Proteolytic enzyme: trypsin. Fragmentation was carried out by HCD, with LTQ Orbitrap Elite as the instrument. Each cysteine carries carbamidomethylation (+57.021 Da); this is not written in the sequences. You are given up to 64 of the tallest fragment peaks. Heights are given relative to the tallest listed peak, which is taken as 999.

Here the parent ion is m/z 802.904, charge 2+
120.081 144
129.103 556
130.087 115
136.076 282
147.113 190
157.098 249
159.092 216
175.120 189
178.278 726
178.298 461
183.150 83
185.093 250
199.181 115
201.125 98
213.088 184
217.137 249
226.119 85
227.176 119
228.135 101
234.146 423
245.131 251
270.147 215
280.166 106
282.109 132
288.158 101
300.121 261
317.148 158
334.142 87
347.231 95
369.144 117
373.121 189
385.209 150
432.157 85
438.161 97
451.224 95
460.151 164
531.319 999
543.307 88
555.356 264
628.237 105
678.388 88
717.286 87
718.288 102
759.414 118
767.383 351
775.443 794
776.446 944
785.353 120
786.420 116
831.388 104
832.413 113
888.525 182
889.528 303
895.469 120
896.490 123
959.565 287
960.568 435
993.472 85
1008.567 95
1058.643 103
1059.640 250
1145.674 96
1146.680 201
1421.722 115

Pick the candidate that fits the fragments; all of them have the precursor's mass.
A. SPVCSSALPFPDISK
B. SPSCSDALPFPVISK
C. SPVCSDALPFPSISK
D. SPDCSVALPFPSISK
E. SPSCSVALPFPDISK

D, sequence SPDCSVALPFPSISK. Matching the b and y ions to the spectrum gives 4 for A, 5 for B, 10 for C, 14 for D and 5 for E.

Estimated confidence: 99%
Peak identities:
immonium F	120.081
y1-H2O	129.103
y1-NH3	130.087
y1	147.113
a2	157.098
b2	185.093
y2	234.146
internal SIS-H2O	270.147
b3-H2O	282.109
internal SIS	288.158
b3	300.121
y3	347.231
internal PDC	373.121
internal PSIS	385.209
a4	432.157
b4	460.151
y5	531.319
b6-H2O	628.237
y6	678.388
b7	717.286
y7	775.443
y8	888.525
y9	959.565
y10	1058.643
y11	1145.674